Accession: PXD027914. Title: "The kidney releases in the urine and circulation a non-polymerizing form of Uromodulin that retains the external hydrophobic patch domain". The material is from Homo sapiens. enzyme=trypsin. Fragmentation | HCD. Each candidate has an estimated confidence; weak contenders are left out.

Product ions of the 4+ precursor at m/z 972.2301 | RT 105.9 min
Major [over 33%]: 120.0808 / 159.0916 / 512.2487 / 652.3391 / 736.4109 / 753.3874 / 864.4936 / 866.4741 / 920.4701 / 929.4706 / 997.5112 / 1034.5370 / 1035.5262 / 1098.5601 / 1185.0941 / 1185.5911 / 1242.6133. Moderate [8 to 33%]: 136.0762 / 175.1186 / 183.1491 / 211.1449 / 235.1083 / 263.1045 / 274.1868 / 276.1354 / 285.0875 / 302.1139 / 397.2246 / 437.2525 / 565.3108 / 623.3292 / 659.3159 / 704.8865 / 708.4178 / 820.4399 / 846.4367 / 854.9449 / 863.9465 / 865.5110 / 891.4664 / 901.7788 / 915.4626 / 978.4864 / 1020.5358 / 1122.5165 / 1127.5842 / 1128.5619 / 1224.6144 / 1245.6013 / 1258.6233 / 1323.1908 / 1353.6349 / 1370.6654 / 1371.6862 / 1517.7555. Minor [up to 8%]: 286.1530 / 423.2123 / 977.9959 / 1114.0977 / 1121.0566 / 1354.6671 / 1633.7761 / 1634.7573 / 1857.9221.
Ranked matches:
  REHSLIKPYQGVGSSSMPLWDFQGSTMLTSQYVR (0.99)
Modified residues: none | Monoisotopic mass: 3884.8978 Da | Share of listed intensity explained: 86% | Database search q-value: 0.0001 | Taxon: Homo sapiens | Measured neutral mass: 3884.891 Da | Order not shown by the fragments: R1-E2, S4-L5, P8-V12, G13-S15
What each peak is: {"175.1186": "y1", "274.1868": "y2", "437.2525": "y3", "565.3108": "y4", "652.3391": "y5", "753.3874": "y6", "866.4741": "y7", "997.5112": "y8", "1098.5601": "y9", "1185.5911": "y10", "1242.6133": "y11", "1370.6654": "y12", "1517.7555": "y13", "286.1530": "b2", "423.2123": "b3", "623.3292": "b5", "736.4109": "b6", "864.4936": "b7", "704.8865": "b12++", "820.4399": "b15++", "863.9465": "b16++", "1857.9221": "b17", "929.4706": "b17++", "977.9959": "b18++", "1034.5370": "b19++", "1127.5842": "b20++", "1185.0941": "b21++", "1258.6233": "b22++", "1224.6144": "y11-H2O", "1353.6349": "y12-NH3", "854.9449": "b16-H2O++", "920.4701": "b17-H2O++", "708.4178": "a6", "183.1491": "internal PL-CO", "211.1449": "internal PL", "235.1083": "internal DF-CO", "263.1045": "internal DF", "276.1354": "internal FQ", "302.1139": "internal WD", "397.2246": "internal PLW", "512.2487": "internal PLWD", "659.3159": "internal PLWDF", "120.0808": "immonium F", "136.0762": "immonium Y", "159.0916": "immonium W"}